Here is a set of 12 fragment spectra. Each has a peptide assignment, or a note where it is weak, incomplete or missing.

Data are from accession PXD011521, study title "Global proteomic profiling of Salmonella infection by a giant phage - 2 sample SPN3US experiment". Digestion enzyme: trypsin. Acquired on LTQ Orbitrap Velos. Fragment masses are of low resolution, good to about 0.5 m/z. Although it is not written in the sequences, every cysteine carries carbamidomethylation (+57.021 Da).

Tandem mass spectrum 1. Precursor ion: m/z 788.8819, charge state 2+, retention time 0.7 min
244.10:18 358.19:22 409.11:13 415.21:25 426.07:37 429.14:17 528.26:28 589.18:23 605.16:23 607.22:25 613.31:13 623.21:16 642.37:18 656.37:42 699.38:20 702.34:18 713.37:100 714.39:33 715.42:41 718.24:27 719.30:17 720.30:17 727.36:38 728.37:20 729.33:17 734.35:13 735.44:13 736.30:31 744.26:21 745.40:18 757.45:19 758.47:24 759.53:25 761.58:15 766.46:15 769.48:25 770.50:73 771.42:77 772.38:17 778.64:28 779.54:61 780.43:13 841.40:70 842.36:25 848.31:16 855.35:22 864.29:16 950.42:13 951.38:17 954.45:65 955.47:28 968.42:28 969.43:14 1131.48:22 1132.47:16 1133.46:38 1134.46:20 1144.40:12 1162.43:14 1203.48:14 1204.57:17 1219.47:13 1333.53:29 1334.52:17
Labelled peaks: nothing assigned
Peptide: unassigned

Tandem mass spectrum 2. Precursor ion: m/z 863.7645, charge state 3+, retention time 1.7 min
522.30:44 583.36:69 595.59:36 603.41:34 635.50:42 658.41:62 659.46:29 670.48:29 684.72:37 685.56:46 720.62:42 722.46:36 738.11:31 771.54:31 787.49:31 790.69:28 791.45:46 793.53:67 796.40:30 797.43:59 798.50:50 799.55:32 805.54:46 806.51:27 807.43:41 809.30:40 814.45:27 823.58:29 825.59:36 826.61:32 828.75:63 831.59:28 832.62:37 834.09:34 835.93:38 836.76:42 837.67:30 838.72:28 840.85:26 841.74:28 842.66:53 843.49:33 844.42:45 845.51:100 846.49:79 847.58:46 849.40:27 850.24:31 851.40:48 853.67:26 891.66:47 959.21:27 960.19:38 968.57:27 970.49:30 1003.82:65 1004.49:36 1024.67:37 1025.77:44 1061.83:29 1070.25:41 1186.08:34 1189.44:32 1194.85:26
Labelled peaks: 522.30 y(4)+ | 635.50 y(5)+ | 722.46 y(6)+ | 793.53 y(7)+ | 1004.49 y(17)++ | 583.36 b(6)+ | 670.48 b(7)+ | 1024.67 b(10)+ | 842.66 b(15)++ | 1070.25 b(20)++
Peptide: TVPEGVSPEQSW(+15.99)SPWIASLAIYR
Confidence: 25%
Next best: TVPEGVSPEQSWSPW(+15.99)IASLAIYR - 10%; something unlisted - 65%

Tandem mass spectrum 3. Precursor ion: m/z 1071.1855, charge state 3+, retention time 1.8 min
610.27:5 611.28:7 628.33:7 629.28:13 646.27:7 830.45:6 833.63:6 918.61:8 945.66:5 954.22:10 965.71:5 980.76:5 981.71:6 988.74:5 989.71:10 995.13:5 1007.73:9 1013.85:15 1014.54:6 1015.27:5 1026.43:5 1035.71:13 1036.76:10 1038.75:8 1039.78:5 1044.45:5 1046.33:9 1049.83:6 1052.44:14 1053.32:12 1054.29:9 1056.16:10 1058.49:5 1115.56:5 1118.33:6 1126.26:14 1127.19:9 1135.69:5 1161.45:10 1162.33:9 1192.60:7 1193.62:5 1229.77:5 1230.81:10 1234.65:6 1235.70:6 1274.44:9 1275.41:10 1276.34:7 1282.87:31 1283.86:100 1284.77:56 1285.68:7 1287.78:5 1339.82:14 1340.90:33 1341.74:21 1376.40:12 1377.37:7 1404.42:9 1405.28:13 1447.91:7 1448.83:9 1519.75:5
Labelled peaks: 830.45 y(9)+ | 1135.69 y(12)+ | 1192.60 y(13)+ | 833.63 y(17)++ | 918.61 y(19)++ | 954.22 y(20)++ | 989.71 y(21)++ | 1046.33 y(22)++ | 1126.26 y(23)++ | 1161.45 y(24)++ | 1283.86 y(26)++ | 1340.90 y(27)++ | 1376.40 y(28)++ | 1013.85 y(32)+++ | 646.27 b(8)+ | 1234.65 b(13)+ | 629.28 b(8)-NH3+ | 1038.75 y(11)+ or b(22)++ | 1193.62 y(13)+ isotope | 1235.70 b(13)+ isotope
Peptide: TAGSSGANPFACIAAGIASLW(+15.99)GPAHGGANEAALK
Confidence: 65%
Next best: something unlisted - 35%

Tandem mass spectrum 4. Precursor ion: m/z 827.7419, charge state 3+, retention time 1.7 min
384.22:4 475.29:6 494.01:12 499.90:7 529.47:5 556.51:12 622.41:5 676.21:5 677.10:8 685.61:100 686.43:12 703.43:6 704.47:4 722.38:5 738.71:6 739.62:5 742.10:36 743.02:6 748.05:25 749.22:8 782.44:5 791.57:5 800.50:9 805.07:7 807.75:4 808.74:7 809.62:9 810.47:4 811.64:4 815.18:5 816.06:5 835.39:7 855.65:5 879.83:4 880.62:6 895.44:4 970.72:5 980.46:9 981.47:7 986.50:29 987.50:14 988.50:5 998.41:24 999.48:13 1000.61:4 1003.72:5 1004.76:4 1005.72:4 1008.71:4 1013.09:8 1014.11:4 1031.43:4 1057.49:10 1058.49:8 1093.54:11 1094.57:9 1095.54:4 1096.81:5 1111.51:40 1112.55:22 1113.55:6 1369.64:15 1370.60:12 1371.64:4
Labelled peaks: 475.29 y(3)+ | 986.50 y(7)+ | 494.01 y(7)++ | 1057.49 y(8)+ | 1369.64 y(11)+ | 685.61 y(11)++ | 742.10 y(12)++ | 879.83 y(14)++ | 722.38 b(6)+ | 835.39 b(7)+ | 998.41 b(8)+ | 1111.51 b(9)+ | 556.51 b(9)++ | 748.05 b(13)++ | 1093.54 b(9)-H2O+ | 980.46 b(8)-H2O+ or y(16)++ | 987.50 y(7)+ isotope | 999.48 b(8)+ isotope | 1058.49 y(8)+ isotope | 1094.57 b(9)-H2O+ isotope | 1112.55 b(9)+ isotope | 1370.60 y(11)+ isotope
Peptide: QEYTSLLYIPSQAPWDLWNR selected as M+1
Confidence: 80%
Next best: QEYTSLLYIPSQ(+0.98)APWDLWNR - 5%

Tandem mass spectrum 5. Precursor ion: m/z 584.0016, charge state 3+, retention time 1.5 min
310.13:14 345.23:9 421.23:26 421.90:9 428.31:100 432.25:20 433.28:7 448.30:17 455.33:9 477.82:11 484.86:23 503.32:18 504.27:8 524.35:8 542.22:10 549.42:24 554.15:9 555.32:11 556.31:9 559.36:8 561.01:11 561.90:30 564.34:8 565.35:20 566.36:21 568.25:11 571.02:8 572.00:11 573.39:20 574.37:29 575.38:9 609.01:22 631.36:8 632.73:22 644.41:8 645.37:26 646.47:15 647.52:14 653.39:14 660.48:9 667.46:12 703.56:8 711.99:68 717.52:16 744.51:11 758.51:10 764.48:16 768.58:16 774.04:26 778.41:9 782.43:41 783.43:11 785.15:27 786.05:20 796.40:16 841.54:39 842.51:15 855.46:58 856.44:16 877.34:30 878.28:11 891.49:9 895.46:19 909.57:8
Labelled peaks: 573.39 y(5)+ | 644.41 y(6)+ | 758.51 y(7)+ | 855.46 y(8)+ | 428.31 y(8)++ | 484.86 y(9)++ | 549.42 y(10)++ | 711.99 y(13)++ | 768.58 y(14)++ | 653.39 b(6)+ | 782.43 b(7)+ | 895.46 b(8)+ | 448.30 b(8)++ | 717.52 b(13)++ | 774.04 b(14)++ | 554.15 b(5)+ or b(10)++ | 783.43 b(7)+ isotope | 856.44 y(8)+ isotope
Peptide: LTIPEVELPNAE(+14.02)LLGK
Confidence: 85%
Next best: something unlisted - 15%

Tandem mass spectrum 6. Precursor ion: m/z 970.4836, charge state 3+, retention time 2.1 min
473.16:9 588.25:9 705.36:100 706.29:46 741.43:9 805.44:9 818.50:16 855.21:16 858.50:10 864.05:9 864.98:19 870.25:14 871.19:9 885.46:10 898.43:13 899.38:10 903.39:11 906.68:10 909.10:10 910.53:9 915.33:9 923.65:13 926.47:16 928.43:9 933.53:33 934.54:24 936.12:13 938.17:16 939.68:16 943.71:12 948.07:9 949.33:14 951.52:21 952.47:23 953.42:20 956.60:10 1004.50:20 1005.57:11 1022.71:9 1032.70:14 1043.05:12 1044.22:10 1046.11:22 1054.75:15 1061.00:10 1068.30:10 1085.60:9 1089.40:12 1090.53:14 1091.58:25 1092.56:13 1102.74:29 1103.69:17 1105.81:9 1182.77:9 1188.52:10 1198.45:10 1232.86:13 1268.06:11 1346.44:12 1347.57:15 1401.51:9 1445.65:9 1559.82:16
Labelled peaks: 705.36 y(6)+ | 818.50 y(7)+ | 933.53 y(8)+ | 1091.58 y(10)+ | 903.39 b(8)+ | 1046.11 b(19)++ | 1102.74 b(20)++ | 885.46 b(8)-H2O+ | 1004.50 y(9)+ or a(9)+ | 706.29 y(6)+ isotope | 934.54 y(8)+ isotope | 1092.56 y(10)+ isotope
Peptide: FNQLATEVENTVVLCVSADLPFAQSR selected as M+1
Confidence: 70%
Next best: FNQLATEVEN(+0.98)TVVLCVSADLPFAQSR - 15%; something unlisted - 15%

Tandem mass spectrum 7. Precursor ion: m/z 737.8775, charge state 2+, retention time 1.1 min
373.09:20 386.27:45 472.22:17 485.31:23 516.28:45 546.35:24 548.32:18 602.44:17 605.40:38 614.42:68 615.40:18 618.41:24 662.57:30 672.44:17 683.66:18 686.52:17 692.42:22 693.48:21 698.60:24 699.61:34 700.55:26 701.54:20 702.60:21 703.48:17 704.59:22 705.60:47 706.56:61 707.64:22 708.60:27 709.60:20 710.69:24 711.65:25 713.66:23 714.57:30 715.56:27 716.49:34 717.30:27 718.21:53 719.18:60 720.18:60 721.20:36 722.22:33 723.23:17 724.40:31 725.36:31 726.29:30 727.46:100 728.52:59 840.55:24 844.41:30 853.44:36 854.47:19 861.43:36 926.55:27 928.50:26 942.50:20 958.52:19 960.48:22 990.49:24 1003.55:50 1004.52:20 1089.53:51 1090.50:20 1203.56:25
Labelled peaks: nothing assigned
Peptide: unknown

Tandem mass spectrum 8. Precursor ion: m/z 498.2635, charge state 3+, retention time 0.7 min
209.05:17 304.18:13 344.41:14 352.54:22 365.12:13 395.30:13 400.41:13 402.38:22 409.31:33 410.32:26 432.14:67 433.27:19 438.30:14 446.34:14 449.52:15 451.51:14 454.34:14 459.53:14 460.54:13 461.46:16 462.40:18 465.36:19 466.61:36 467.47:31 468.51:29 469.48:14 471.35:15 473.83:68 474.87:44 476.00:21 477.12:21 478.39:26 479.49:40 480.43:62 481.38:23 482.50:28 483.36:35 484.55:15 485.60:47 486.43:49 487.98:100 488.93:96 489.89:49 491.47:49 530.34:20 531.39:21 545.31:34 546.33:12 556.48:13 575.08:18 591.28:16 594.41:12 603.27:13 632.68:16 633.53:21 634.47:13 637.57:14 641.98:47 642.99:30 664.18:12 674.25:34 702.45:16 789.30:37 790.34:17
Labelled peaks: 304.18 y(2)+ | 432.14 y(3)+ | 545.31 y(4)+ | 674.25 y(5)+ | 789.30 y(6)+ | 395.30 y(6)++ | 209.05 b(2)+ | 365.12 b(3)+ | 591.28 b(5)+ | 531.39 b(9)++ | 433.27 y(3)+ isotope | 546.33 y(4)+ isotope | 790.34 y(6)+ isotope
Peptide: AHRP(+15.99)IIDELQER
Confidence: 65%
Next best: something unlisted - 35%

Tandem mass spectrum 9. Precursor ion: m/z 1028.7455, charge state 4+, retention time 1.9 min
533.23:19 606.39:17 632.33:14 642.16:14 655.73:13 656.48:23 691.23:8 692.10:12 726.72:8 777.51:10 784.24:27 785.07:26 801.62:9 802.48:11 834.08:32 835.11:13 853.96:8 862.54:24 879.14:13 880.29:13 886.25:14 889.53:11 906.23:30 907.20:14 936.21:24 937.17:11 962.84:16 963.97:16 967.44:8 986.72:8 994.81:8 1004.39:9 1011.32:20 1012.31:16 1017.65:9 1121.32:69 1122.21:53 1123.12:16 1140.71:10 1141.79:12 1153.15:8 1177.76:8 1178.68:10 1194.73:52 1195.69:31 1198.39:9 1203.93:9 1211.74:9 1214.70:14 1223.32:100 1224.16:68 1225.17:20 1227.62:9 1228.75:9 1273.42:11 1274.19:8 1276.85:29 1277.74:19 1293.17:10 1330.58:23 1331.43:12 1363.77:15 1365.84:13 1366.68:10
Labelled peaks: 801.62 y(16)++ | 1194.73 y(22)++ | 1223.32 y(23)++ | 1365.84 y(26)++ | 967.44 y(28)+++ | 1211.74 b(12)+ | 606.39 b(12)++ | 834.08 b(17)++ | 862.54 b(18)++ | 1177.76 b(23)++ | 936.21 b(19)++ or y(18)++ | 1121.32 y(21)++ or b(22)++
Peptide: SGIAHTMEEALAVAADVGFPCIIRPSFTM(+15.99)GGTGGGIAYNR selected as M+1
Confidence: 25%
Next best: SGIAHTMEEALAVAADVGFPCIIRPSFTM(+15.99)GGTGGGIAYN(+0.98)R - 15%; something unlisted - 60%

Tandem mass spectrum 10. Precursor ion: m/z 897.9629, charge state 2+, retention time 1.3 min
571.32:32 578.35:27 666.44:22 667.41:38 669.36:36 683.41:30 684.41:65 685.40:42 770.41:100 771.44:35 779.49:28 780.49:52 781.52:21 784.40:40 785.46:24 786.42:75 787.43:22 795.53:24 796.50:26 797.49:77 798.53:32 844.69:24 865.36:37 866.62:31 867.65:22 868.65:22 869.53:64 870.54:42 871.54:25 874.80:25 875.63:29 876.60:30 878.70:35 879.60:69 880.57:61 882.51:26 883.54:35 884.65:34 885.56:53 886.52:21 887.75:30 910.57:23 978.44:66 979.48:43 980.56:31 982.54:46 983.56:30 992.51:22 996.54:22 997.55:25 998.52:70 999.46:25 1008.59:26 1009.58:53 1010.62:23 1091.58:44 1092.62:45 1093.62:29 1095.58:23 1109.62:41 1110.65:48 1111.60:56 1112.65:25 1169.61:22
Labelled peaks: 685.40 y(5)+ | 885.56 y(7)+ | 998.52 y(8)+ | 1111.60 y(9)+ | 683.41 b(6)+ | 796.50 b(7)+ | 1109.62 b(10)+ | 886.52 y(7)+ isotope | 999.46 y(8)+ isotope | 1112.65 y(9)+ isotope
Peptide: LPETELLLAEVTYM(+15.99)R selected as M+1
Confidence: 50%
Next best: something unlisted - 50%

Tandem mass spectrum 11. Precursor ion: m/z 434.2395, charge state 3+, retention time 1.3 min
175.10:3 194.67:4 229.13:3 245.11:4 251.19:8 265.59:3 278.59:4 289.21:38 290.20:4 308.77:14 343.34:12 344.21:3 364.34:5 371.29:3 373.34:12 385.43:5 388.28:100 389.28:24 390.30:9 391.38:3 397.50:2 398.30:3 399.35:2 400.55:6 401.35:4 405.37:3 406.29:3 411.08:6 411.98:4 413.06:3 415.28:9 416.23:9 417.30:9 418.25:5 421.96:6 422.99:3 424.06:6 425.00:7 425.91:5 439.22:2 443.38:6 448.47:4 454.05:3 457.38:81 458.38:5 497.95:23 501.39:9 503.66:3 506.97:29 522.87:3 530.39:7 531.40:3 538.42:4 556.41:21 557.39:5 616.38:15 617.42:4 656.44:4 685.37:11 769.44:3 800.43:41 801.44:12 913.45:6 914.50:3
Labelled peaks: 175.10 y(1)+ | 289.21 y(2)+ | 388.28 y(3)+ | 501.39 y(4)+ | 616.38 y(5)+ | 308.77 y(5)++ | 373.34 y(6)++ | 522.87 y(9)++ | 556.41 b(5)+ | 685.37 b(6)+ | 343.34 b(6)++ | 800.43 b(7)+ | 913.45 b(8)+ | 506.97 b(9)++ | 371.29 y(3)-NH3+ | 538.42 b(5)-H2O+ | 497.95 b(9)-H2O++ | 457.38 b(8)++ or b(4)+ | 389.28 y(3)+ isotope | 557.39 b(5)+ isotope | 617.42 y(5)+ isotope | 801.44 b(7)+ isotope | 914.50 b(8)+ isotope
Peptide: LE(+14.02)SLVEDLVNR
Confidence: 85%
Next best: something unlisted - 15%

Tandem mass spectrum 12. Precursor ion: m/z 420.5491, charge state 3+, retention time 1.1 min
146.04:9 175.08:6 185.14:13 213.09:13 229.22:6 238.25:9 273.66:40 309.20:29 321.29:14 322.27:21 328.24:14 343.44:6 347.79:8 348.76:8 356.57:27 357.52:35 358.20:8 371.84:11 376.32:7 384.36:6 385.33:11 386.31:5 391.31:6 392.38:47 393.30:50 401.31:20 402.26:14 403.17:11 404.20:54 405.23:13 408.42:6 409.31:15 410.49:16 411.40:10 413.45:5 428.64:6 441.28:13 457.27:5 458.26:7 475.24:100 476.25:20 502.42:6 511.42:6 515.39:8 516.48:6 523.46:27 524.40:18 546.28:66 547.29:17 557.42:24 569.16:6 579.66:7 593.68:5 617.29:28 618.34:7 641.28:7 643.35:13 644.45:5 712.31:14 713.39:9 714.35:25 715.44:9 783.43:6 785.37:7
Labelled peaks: 175.08 y(1)+ | 404.20 y(3)+ | 475.24 y(4)+ | 238.25 y(4)++ | 546.28 y(5)+ | 273.66 y(5)++ | 617.29 y(6)+ | 309.20 y(6)++ | 410.49 y(7)++ | 213.09 b(2)+ | 328.24 b(3)+ | 441.28 b(4)+ | 643.35 b(5)+ | 322.27 b(5)++ | 714.35 b(6)+ | 357.52 b(6)++ | 785.37 b(7)+ | 393.30 b(7)++ | 457.27 y(4)-H2O+ | 401.31 y(7)-H2O++ | 348.76 b(6)-H2O++ | 185.14 a(2)+ | 405.23 y(3)+ isotope | 476.25 y(4)+ isotope | 547.29 y(5)+ isotope | 618.34 y(6)+ isotope | 644.45 b(5)+ isotope | 715.44 b(6)+ isotope
Peptide: VIDIW(+15.99)AAANDR
Confidence: 90%